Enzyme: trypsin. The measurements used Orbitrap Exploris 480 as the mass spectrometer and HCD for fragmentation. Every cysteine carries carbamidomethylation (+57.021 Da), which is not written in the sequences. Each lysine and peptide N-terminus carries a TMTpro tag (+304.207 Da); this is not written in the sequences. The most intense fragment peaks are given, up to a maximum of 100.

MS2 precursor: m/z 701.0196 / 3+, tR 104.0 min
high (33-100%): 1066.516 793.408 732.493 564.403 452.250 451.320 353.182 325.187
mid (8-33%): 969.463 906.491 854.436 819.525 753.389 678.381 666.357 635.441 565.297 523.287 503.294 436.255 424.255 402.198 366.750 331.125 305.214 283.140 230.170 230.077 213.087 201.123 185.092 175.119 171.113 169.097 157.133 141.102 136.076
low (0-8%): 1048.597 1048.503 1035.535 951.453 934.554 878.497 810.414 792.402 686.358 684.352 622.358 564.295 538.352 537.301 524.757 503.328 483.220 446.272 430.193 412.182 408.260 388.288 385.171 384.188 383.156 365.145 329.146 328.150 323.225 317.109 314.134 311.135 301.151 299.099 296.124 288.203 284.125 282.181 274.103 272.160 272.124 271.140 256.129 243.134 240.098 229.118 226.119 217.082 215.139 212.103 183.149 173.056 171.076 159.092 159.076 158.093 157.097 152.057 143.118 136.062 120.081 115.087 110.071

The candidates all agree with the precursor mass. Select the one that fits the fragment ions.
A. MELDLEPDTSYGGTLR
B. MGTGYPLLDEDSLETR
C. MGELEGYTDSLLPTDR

Answer: A (MELDLEPDTSYGGTLR). Looking at matched b and y ions, we get 15 for A, 2 for B and 2 for C.

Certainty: 0.99
What each peak is: {"136.08": "imm(Y)", "158.09": "y1-NH3", "175.12": "y1", "272.16": "internal GTL", "288.20": "y2", "296.12": "internal PDT-H2O", "305.21": "cleaved tag", "314.13": "internal PDT", "365.15": "internal SYGG", "408.26": "a1", "436.26": "b1", "446.27": "y4", "503.29": "y5", "524.76": "y10-H2O 2+", "537.30": "a2", "565.30": "b2", "666.36": "y6", "678.38": "b3", "753.39": "y7", "793.41": "b4", "854.44": "y8", "878.50": "a5", "906.49": "b5", "951.45": "y9-H2O", "969.46": "y9", "1035.54": "b6", "1048.50": "y10-H2O", "1066.52": "y10"}